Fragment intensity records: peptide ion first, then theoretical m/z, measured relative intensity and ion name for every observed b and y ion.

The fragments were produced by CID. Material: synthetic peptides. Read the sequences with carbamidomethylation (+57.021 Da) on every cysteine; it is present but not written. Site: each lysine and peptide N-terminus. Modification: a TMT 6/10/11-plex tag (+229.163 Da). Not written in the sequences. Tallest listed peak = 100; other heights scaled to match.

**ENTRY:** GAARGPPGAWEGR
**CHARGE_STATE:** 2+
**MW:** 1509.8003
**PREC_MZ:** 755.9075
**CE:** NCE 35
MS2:
1) (232.140,33) [y2]
2) (287.192,7) [b1]
3) (358.229,17) [b2]
4) (361.183,4) [y3]
5) (386.690,1) [y7(2+)]
6) (418.751,2) [b7(2+)]
7) (429.266,12) [b3]
8) (447.261,7) [b8(2+)]
9) (482.780,9) [b9(2+)]
10) (541.778,15) [y10(2+)]
11) (547.262,8) [y4]
12) (575.820,14) [b10(2+)]
13) (577.297,7) [y11(2+)]
14) (585.367,51) [b4]
15) (612.815,4) [y12(2+)]
16) (618.299,8) [y5]
17) (640.341,62) [b11(2+)]
18) (642.388,27) [b5]
19) (668.852,35) [b12(2+)]
20) (675.321,8) [y6]
21) (739.441,23) [b6]
22) (772.374,8) [y7]
23) (836.494,2) [b7]
24) (869.426,43) [y8]
25) (893.515,8) [b8]
26) (926.448,95) [y9]
27) (964.553,14) [b9]
28) (1082.549,2) [y10]
29) (1150.632,12) [b10]
30) (1153.586,3) [y11]
31) (1279.674,100) [b11]
32) (1336.696,38) [b12]

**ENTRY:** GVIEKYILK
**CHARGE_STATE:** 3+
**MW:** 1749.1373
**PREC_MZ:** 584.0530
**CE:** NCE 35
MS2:
1) (287.192,2) [b1]
2) (376.276,6) [y1]
3) (386.260,3) [b2]
4) (489.360,10) [y2]
5) (493.326,5) [b5(2+)]
6) (499.344,3) [b3]
7) (561.886,100) [y5(2+)]
8) (602.444,4) [y3]
9) (626.407,3) [y6(2+)]
10) (628.387,7) [b4]
11) (631.400,13) [b7(2+)]
12) (682.950,8) [y7(2+)]
13) (687.942,7) [b8(2+)]
14) (732.484,3) [y8(2+)]
15) (765.507,3) [y4]

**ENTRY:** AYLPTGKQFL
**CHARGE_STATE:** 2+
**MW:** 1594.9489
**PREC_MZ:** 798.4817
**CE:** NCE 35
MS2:
1) (301.207,19) [b1]
2) (464.271,53) [b2]
3) (510.308,4) [y7(2+)]
4) (566.850,1) [y8(2+)]
5) (577.355,59) [b3]
6) (595.371,15) [b7(2+)]
7) (659.400,17) [b8(2+)]
8) (674.407,1) [b4]
9) (732.934,34) [b9(2+)]
10) (764.487,2) [y4]
11) (775.455,7) [b5]
12) (821.508,7) [y5]
13) (832.477,1) [b6]
14) (922.556,4) [y6]
15) (1019.609,100) [y7]
16) (1132.693,18) [y8]
17) (1295.756,13) [y9]

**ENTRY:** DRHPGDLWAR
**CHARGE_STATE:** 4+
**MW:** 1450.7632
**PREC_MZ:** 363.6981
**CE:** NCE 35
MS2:
1) (175.119,2) [y1]
2) (216.621,17) [y3(2+)]
3) (246.156,71) [y2]
4) (264.815,5) [b5(3+)]
5) (273.163,7) [y4(2+)]
6) (303.158,65) [b6(3+)]
7) (319.682,31) [b3(2+)]
8) (330.677,2) [y5(2+)]
9) (340.852,24) [b7(3+)]
10) (345.197,2) [b1]
11) (359.188,3) [y6(2+)]
12) (396.719,24) [b5(2+)]
13) (402.879,81) [b8(3+)]
14) (407.714,30) [y7(2+)]
15) (426.558,1) [b9(3+)]
16) (432.235,49) [y3]
17) (454.233,60) [b6(2+)]
18) (501.298,1) [b2]
19) (510.775,100) [b7(2+)]
20) (545.319,4) [y4]
21) (603.815,2) [b8(2+)]
22) (660.346,1) [y5]

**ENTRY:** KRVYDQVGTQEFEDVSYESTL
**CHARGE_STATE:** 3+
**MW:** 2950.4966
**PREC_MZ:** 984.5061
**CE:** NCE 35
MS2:
1) (449.224,2) [y4]
2) (503.334,2) [b4(2+)]
3) (560.848,46) [b5(2+)]
4) (587.428,5) [b1]
5) (612.288,2) [y5]
6) (624.877,9) [b6(2+)]
7) (674.411,19) [b7(2+)]
8) (699.320,4) [y6]
9) (702.922,2) [b8(2+)]
10) (753.446,7) [b9(2+)]
11) (798.388,4) [y7]
12) (817.475,19) [b10(2+)]
13) (881.996,41) [b11(2+)]
14) (913.415,4) [y8]
15) (955.530,22) [b12(2+)]
16) (1005.661,2) [b4]
17) (1020.052,39) [b13(2+)]
18) (1042.458,1) [y9]
19) (1077.565,94) [b14(2+)]
20) (1120.688,11) [b5]
21) (1127.099,100) [b15(2+)]
22) (1170.615,38) [b16(2+)]
23) (1189.526,3) [y10]
24) (1252.147,30) [b17(2+)]
25) (1316.668,52) [b18(2+)]
26) (1347.815,1) [b7]
27) (1360.184,17) [b19(2+)]
28) (1410.708,2) [b20(2+)]
29) (1633.943,2) [b10]
30) (1831.823,2) [y16]

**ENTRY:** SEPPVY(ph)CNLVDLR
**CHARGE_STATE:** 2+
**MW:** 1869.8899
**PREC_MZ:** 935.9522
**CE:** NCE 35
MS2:
1) (288.203,15) [y2]
2) (317.202,7) [b1]
3) (403.230,3) [y3]
4) (445.232,3) [y7(2+)]
5) (446.245,65) [b2]
6) (502.298,2) [y4]
7) (543.298,2) [b3]
8) (615.382,2) [y5]
9) (713.333,10) [y11(2+)]
10) (729.425,2) [y6]
11) (739.419,4) [b5]
12) (889.456,2) [y7]
13) (982.448,2) [b6]
14) (1132.486,3) [y8]
15) (1142.479,1) [b7]
16) (1231.554,1) [y9]
17) (1256.522,2) [b8]
18) (1328.607,9) [y10]
19) (1369.606,3) [b9]
20) (1425.660,100) [y11]
21) (1468.674,5) [b10]
22) (1583.701,27) [b11]
23) (1696.786,3) [b12]

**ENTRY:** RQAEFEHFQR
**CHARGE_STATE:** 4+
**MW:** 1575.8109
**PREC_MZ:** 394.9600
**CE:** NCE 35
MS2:
1) (175.119,6) [y1]
2) (193.639,3) [b1(2+)]
3) (225.627,8) [y3(2+)]
4) (257.669,2) [b2(2+)]
5) (293.187,1) [b3(2+)]
6) (294.156,22) [y4(2+)]
7) (303.178,24) [y2]
8) (357.708,21) [b4(2+)]
9) (376.531,65) [b7(3+)]
10) (386.271,15) [b1]
11) (431.243,25) [b5(2+)]
12) (432.212,8) [y6(2+)]
13) (450.246,74) [y3]
14) (468.240,2) [b9(3+)]
15) (495.764,100) [b6(2+)]
16) (496.733,49) [y7(2+)]
17) (532.251,3) [y8(2+)]
18) (564.293,40) [b7(2+)]
19) (587.305,9) [y4]
20) (637.828,2) [b8(2+)]